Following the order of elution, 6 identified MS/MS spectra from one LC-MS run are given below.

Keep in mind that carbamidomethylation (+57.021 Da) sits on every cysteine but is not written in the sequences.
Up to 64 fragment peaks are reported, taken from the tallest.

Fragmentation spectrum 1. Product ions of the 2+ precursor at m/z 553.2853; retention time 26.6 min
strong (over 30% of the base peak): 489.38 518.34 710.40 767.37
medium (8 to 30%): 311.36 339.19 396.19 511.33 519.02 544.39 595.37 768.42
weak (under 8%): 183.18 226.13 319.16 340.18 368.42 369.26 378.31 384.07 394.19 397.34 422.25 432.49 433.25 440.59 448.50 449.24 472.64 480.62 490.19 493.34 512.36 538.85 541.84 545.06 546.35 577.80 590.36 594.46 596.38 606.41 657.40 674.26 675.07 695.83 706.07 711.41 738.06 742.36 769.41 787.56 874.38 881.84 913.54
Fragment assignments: 489.38 -> y9(2+); 767.37 -> y7; 710.40 -> y6; 595.37 -> y5; 396.19 -> b5; 511.33 -> b6; 311.36 -> a4; 768.42 -> y7+i; 544.39 -> precursor-H2O(2+); 339.19 -> b4; 226.13 -> b3; 711.41 -> y6+i; 596.38 -> y5+i; 493.34 -> b6-H2O; 319.16 -> y3; 512.36 -> b6+i; 674.26 -> b7; 397.34 -> b5+i
Ranking:
- AGPLGN[+0.9840]YLSGR: 99%
Modifications: deamidation on N6
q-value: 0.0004

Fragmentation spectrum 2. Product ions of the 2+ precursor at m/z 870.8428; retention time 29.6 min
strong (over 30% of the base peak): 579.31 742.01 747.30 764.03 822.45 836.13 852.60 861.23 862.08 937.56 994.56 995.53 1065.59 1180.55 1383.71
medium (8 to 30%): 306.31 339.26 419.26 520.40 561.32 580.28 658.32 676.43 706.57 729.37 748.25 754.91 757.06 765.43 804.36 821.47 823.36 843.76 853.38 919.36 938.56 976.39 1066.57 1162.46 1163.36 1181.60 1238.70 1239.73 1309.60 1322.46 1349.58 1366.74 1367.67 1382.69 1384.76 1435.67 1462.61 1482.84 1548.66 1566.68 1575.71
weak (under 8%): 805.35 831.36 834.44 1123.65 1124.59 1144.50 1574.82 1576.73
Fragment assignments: 994.56 -> y8; 764.03 -> y13(2+); 862.08 -> precursor-H2O(2+); 822.45 -> y6; 937.56 -> y7; 1180.55 -> y10; 1065.59 -> y9; 579.31 -> y4; 747.30 -> b7; 995.53 -> y8+i; 1366.74 -> y12; 919.36 -> b9; 1162.46 -> b11; 804.36 -> b8; 1066.57 -> y9+i; 1181.60 -> y10+i; 765.43 -> y5; 1566.68 -> b14; 938.56 -> y7+i; 561.32 -> b5 or y4-H2O; 754.91 -> y13-H2O(2+); 823.36 -> y6+i; 676.43 -> b6; 976.39 -> b10; 729.37 -> b7-H2O; 419.26 -> y3; 1367.67 -> y12+i; 1435.67 -> b13; 1309.60 -> y11; 1322.46 -> b12; 658.32 -> b6-H2O; 306.31 -> y2; 1349.58 -> y12-NH3; 748.25 -> b7+i; 580.28 -> y4+i; 1163.36 -> b11+i; 821.47 -> y14(2+); 1548.66 -> b14-H2O; 1144.50 -> b11-H2O
Ranking:
- VDCGEDAGN[+0.9840]GWCLMR: 99%
Modifications: deamidation on N9
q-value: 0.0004

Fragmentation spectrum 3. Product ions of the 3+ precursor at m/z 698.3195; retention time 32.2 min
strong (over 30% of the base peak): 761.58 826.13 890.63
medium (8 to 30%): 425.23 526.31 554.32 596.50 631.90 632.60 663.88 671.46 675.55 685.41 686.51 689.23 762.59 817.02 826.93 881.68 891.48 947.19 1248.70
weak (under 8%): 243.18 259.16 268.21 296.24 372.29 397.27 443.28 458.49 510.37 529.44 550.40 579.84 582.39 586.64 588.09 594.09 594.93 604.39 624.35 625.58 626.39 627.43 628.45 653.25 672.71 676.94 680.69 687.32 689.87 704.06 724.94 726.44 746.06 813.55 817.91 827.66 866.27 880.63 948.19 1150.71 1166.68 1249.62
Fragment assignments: 761.58 -> y13(2+); 826.13 -> y14(2+); 890.63 -> y15(2+); 631.90 -> y10(2+) or y16(3+); 947.19 -> y16(2+); 817.02 -> y14-H2O(2+); 425.23 -> b4-H2O; 596.50 -> y9(2+); 881.68 -> y15-H2O(2+); 675.55 -> y11(2+); 554.32 -> b5-H2O; 704.06 -> y12(2+); 296.24 -> b3-H2O; 550.40 -> y4; 443.28 -> b4
Ranking:
- EALEEN[+0.9840]GSAFEHEVEVFR: 95%
Modifications: deamidation on N6
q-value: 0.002

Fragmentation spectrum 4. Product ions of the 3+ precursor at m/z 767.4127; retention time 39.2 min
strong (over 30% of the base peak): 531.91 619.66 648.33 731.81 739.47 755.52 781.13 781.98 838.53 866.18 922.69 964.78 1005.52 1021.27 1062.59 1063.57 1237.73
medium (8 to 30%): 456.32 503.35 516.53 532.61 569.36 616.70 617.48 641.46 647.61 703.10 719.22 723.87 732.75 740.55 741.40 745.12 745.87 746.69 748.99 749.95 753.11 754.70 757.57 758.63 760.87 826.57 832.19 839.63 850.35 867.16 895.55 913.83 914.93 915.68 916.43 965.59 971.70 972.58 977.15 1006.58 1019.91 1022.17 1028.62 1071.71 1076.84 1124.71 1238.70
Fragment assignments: 731.81 -> y15(2+); 781.13 -> y16(2+); 1062.59 -> y10; 739.47 -> b7; 531.91 -> y10(2+); 866.18 -> y18(2+); 1063.57 -> y10+i; 619.66 -> b13(2+); 922.69 -> y19(2+); 1005.52 -> y9; 1237.73 -> b13; 838.53 -> b8; 648.33 -> y6; 503.35 -> y9(2+); 569.36 -> b5; 740.55 -> b7+i; 456.32 -> b4; 1006.58 -> y9+i; 839.63 -> b8+i; 1124.71 -> b12; 977.15 -> b20(2+); 895.55 -> b9; 703.10 -> y14(2+); 1238.70 -> b13+i; 1028.62 -> y21(2+); 826.57 -> b17(2+)
Ranking:
- DQIVIGIVGGDGIGPFITAEAEK isolated at M+1: 99%
Modifications: none
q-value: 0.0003

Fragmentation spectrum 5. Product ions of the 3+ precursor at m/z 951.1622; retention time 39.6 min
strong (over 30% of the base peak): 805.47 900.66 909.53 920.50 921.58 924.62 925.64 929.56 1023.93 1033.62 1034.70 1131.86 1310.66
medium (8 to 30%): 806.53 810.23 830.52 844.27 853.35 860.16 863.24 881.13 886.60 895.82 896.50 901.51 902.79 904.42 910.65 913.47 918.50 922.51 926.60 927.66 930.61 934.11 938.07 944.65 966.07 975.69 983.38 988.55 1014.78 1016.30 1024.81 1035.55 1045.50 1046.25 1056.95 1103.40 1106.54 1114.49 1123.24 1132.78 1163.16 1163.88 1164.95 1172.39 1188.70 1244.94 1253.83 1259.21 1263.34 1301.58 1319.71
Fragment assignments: 1023.93 -> b19(2+); 920.50 -> y8; 805.47 -> y7; 1033.62 -> y9; 921.58 -> y8+i; 900.66 -> b17-H2O(2+); 1034.70 -> y9+i; 909.53 -> b17(2+); 1172.39 -> b22(2+); 806.53 -> y7+i; 1045.50 -> y18(2+); 966.07 -> b18(2+); 1319.71 -> y24(2+); 1253.83 -> b23(2+)
Ranking:
- IVADGTFGIKEEDIESILDPSLYIGR isolated at M+1: 90%
Modifications: none
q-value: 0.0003

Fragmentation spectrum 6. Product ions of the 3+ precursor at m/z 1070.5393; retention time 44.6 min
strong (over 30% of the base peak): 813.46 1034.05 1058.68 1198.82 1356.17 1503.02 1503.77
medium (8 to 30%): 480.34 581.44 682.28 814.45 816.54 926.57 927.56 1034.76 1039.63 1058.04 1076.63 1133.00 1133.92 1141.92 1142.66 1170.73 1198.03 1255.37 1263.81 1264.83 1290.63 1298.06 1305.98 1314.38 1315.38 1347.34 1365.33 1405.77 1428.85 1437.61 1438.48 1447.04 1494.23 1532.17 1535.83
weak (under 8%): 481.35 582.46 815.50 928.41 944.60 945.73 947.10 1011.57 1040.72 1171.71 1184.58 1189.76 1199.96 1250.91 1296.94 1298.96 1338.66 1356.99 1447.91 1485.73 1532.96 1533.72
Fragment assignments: 1503.02 -> b28(2+); 813.46 -> y7; 1141.92 -> b22(2+); 1263.81 -> b24(2+); 926.57 -> y8; 814.45 -> y7+i; 1494.23 -> b28-NH3(2+) or b28-H2O(2+); 1198.03 -> b23(2+); 581.44 -> y5; 682.28 -> y6; 1314.38 -> b25(2+); 480.34 -> y4; 1039.63 -> y9; 1170.73 -> y10; 816.54 -> b9; 582.46 -> y5+i; 1533.72 -> y13; 1040.72 -> y9+i; 944.60 -> b10; 1296.94 -> y23(2+); 1171.71 -> y10+i
Ranking:
- TGIAGTDSLKPDYQAGVESFMILMTTYLGK isolated at M+2: 90%
Modifications: none
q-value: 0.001

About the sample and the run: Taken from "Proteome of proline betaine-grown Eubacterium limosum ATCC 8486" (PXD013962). Taxon: Eubacterium limosum. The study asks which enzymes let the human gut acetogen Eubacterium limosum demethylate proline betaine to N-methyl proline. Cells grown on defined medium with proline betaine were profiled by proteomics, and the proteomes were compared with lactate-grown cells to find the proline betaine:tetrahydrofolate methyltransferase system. Sample conditions: strain: ATCC 8486; material: cells; medium: defined medium with 50 mM proline betaine; treatment: growth substrate proline betaine. The proteins underwent trypsin digestion. Analysis was carried out on Orbitrap Fusion. Fragments were measured at unit resolution, so match them within 0.5 m/z.